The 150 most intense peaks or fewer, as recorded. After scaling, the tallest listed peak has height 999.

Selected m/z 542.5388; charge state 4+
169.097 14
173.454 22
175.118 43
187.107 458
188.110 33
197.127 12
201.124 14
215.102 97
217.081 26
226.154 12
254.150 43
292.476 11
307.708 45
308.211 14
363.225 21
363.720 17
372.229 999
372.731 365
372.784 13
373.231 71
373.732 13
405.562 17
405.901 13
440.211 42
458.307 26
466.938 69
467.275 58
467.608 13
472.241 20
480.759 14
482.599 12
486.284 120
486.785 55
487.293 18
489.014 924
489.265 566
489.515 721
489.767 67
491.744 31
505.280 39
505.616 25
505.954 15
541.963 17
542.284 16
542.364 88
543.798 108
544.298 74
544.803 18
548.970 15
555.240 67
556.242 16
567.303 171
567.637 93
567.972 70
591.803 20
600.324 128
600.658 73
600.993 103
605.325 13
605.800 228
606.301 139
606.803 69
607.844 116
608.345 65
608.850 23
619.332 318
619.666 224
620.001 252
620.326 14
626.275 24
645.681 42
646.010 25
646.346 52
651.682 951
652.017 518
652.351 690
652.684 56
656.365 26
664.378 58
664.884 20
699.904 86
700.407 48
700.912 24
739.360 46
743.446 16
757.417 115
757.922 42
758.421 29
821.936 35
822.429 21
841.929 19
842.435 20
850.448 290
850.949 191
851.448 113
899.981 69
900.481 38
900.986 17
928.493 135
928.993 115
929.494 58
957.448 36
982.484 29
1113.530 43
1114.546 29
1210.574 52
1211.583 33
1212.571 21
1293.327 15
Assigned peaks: {"175.118": "y1", "458.307": "y4", "307.708": "y5 2+", "743.446": "y6", "372.229": "y6 2+", "486.284": "y8 2+", "607.844": "y10 2+", "405.562": "y10 3+", "699.904": "y12 2+", "466.938": "y12 3+", "757.417": "y13 2+", "505.280": "y13 3+", "821.936": "y14 2+", "850.448": "y15 2+", "567.303": "y15 3+", "899.981": "y16 2+", "600.324": "y16 3+", "928.493": "y17 2+", "619.332": "y17 3+", "651.682": "y18 3+", "489.014": "y18 4+", "215.102": "b2", "363.225": "y6-H2O 2+", "841.929": "y15-NH3 2+", "187.107": "a2", "197.127": "internal-VP", "254.150": "internal-VPG", "440.211": "internal-PGVGE", "472.241": "internal-KDLD", "555.240": "internal-PGVGED", "188.110": "a2 isotope", "308.211": "y5 2+ isotope", "372.731": "y6 2+ isotope", "373.231": "y6 2+ 2nd isotope", "373.732": "y6 2+ 3rd isotope", "467.275": "y12 3+ isotope", "467.608": "y12 3+ 2nd isotope", "486.785": "y8 2+ isotope", "489.265": "y18 4+ isotope", "489.515": "y18 4+ 2nd isotope", "489.767": "y18 4+ 3rd isotope", "505.616": "y13 3+ isotope", "505.954": "y13 3+ 2nd isotope", "556.242": "internal-PGVGED isotope", "567.637": "y15 3+ isotope", "567.972": "y15 3+ 2nd isotope", "600.658": "y16 3+ isotope", "600.993": "y16 3+ 2nd isotope", "608.345": "y10 2+ isotope", "608.850": "y10 2+ 2nd isotope", "619.666": "y17 3+ isotope", "620.001": "y17 3+ 2nd isotope", "652.017": "y18 3+ isotope", "652.351": "y18 3+ 2nd isotope", "652.684": "y18 3+ 3rd isotope", "700.407": "y12 2+ isotope", "700.912": "y12 2+ 2nd isotope", "757.922": "y13 2+ isotope", "758.421": "y13 2+ 2nd isotope", "842.435": "y15-NH3 2+ isotope", "850.949": "y15 2+ isotope", "851.448": "y15 2+ 2nd isotope", "900.481": "y16 2+ isotope", "900.986": "y16 2+ 2nd isotope", "928.993": "y17 2+ isotope", "929.494": "y17 2+ 2nd isotope"}
Matches:
* DVPGVGEDALKDLDERGIIR	near certain
Modified residues: none
Elemental formula: C92H155N27O33
Error: -0.9 ppm
Cleavages seen: 13 of 19
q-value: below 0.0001
Precursor neutral mass: 2166.126 Da
Order not fixed by the main ion series: D1-V2, A9-L10, K11-D12, L13-D14, G17-I19

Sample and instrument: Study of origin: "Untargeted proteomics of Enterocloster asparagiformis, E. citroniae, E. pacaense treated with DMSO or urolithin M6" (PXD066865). Enzyme: trypsin. Measured on Orbitrap Fusion.